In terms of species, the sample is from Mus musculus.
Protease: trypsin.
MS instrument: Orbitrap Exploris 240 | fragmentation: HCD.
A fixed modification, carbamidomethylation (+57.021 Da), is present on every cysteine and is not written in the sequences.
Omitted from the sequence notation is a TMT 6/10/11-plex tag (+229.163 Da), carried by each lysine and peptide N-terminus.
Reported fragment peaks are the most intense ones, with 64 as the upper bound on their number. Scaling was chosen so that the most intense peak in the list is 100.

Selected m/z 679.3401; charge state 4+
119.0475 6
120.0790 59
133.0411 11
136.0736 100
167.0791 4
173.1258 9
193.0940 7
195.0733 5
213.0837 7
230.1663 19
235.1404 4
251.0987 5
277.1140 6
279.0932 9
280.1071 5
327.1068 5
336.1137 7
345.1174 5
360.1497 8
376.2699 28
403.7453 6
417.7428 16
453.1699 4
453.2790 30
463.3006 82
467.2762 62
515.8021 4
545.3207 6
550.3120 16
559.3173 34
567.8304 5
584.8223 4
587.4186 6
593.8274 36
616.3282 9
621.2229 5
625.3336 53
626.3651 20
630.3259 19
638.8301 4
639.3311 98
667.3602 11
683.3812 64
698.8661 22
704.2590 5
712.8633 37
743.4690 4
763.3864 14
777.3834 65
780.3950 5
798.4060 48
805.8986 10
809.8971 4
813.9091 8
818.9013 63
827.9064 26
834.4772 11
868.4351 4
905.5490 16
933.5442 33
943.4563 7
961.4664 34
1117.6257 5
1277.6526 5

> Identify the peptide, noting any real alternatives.
KSCVPSCFETVYDGYSK (99%)

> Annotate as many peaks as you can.
imm(F) = 120.08, imm(C(cam)) = 133.04, imm(Y) = 136.07, cleaved tag = 230.17, int(YS) = 251.10, int(FE) = 277.11, int(YD) = 279.09, int(PSC-H2O) = 327.11, int(YDG) = 336.11, int(PSC) = 345.12, y1 = 376.27, b3++ = 417.74, y2 = 463.30, b4++ = 467.28, b5++ = 515.80, b6-H2O++ = 550.31, b6++ = 559.32, b1 = 587.42, int(PSCFE) = 621.22, y3 = 626.37, b7-H2O++ = 630.33, b7++ = 639.33, y4 = 683.38, b8++ = 712.86, b9++ = 777.38, y5-H2O = 780.40, y5 = 798.41, b10-H2O++ = 818.90, b10++ = 827.91, b3 = 834.48, b11-H2O++ = 868.44, a4 = 905.55, b4 = 933.54, y6-H2O = 943.46, y6 = 961.47, b6 = 1117.63, b7 = 1277.65

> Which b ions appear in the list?
b1, b3, b4, b5, b6, b7, b8, b9 and b10.

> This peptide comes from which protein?
Ly-6/neurotoxin-like protein 1 (Lynx1, P0DP60), residues 62 to 78.

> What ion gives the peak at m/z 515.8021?
m/z 515.8021 represents b5++, namely the first 5 residues (KSCVP), charge 2+.